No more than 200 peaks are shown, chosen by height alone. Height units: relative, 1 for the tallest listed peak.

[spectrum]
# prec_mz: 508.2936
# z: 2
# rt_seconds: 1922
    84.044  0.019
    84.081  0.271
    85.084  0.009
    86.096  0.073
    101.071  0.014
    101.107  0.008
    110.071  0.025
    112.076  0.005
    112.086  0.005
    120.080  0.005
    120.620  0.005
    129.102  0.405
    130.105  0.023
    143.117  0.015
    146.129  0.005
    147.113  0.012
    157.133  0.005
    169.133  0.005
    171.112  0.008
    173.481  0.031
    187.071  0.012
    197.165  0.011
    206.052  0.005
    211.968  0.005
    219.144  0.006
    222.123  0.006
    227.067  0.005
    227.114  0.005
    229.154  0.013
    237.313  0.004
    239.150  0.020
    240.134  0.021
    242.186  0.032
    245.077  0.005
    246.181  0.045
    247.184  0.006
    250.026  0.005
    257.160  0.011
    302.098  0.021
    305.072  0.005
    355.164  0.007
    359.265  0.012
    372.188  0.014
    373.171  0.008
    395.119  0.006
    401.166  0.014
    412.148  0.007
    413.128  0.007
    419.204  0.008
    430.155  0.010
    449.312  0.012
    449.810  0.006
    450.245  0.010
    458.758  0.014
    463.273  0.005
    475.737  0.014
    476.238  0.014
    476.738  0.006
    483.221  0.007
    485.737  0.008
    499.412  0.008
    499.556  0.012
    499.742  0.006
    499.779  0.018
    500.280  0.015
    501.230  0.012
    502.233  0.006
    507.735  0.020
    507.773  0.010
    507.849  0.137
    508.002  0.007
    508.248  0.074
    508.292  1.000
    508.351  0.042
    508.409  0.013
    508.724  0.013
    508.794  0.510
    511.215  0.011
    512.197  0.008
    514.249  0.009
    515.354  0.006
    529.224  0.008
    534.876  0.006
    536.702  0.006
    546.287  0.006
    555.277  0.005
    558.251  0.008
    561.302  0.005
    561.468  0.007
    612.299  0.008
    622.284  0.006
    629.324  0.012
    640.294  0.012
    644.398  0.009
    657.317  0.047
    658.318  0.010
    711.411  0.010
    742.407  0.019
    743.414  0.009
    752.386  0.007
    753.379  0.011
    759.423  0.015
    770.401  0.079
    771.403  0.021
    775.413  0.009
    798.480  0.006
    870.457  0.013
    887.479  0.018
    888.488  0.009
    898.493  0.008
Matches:
1) KQDEGVLKV | 99%
Modified residues: none; Theoretical neutral mass: 1014.5710 Da; Precursor mass error: +1.7 ppm; Bonds covered: 8 of 8; From protein: Peptidyl-prolyl cis-trans isomerase FKBP4 (FKBP4, Q02790); Observed mass: 1014.573 Da; Stretches of unproven order: none
Ion assignments: 84.044 -> immonium E-H2O, 84.081 -> immonium K-NH3, 85.084 -> immonium K-NH3 13C, 86.096 -> immonium L/I, 101.071 -> immonium Q, 101.107 -> a1, 229.154 -> y2-NH3, 239.150 -> b2-H2O, 240.134 -> b2-NH3, 246.181 -> y2, 247.184 -> y2 13C, 257.160 -> b2, 302.098 -> int DEG, 355.164 -> b3-NH3, 359.265 -> y3, 372.188 -> b3, 401.166 -> int DEGV, 430.155 -> int QDEG, 483.221 -> b4-H2O, 499.779 -> prec-NH3(2+), 500.280 -> prec-NH3(2+) 13C, 501.230 -> b4, 502.233 -> b4 13C, 508.292 -> prec(2+), 515.354 -> y5, 558.251 -> b5, 629.324 -> a6, 640.294 -> b6-NH3, 644.398 -> y6, 657.317 -> b6, 658.318 -> b6 13C, 742.407 -> a7, 743.414 -> a7 13C, 752.386 -> b7-H2O, 753.379 -> b7-NH3, 759.423 -> y7, 770.401 -> b7, 771.403 -> b7 13C, 870.457 -> y8-NH3, 887.479 -> y8, 888.488 -> y8 13C, 898.493 -> b8

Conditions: Sample: Homo sapiens. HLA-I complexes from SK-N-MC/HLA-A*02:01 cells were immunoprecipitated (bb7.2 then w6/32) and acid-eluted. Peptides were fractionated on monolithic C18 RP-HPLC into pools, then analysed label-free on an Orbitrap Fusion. Recorded for this sample: run type: fraction series; strain: SK-N-MC expressing HLA-A*02:01; material: cells; health: Ewing sarcoma; treatment: interferon gamma; dose: 100 IU/mL; time: 24 h; extract: HLA class I peptides (bb7.2 immunoprecipitation); fraction: 5. Enzyme field: none; sample not digested. Peptides were fragmented with HCD and the spectra were recorded on Orbitrap Fusion.